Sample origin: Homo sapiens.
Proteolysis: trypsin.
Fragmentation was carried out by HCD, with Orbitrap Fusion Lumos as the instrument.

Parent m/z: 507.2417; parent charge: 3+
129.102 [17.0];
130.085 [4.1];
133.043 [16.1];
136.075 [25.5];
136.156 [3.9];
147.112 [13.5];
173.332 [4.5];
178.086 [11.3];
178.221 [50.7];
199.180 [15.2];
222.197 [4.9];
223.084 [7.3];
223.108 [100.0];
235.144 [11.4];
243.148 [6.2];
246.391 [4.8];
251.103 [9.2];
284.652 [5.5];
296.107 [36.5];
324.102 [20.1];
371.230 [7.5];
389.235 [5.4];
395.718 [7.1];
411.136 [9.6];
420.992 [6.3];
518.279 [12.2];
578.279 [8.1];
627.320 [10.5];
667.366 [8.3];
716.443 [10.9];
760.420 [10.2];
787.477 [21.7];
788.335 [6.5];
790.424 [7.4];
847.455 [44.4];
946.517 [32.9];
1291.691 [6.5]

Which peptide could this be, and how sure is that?
SYC(cam)YVSK(gg)EELK
Match confidence: almost certain

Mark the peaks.
y1-18 = 129.10; y1-17 = 130.09; imm. C(cam) = 133.04; imm. Y = 136.08; y1 = 147.11; a2 = 223.11; b2 = 251.10; int. YC(cam)-28 = 296.11; int. YC(cam) = 324.10; y3-18 = 371.23; y3 = 389.24; b3 = 411.14; y4 = 518.28; y5 = 760.42; y6 = 847.46; y7 = 946.52

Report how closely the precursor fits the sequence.
The deviation from the calculated m/z of 507.2414 is +0.5 ppm.

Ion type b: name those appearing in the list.
b2 and b3.

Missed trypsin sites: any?
Count: 0.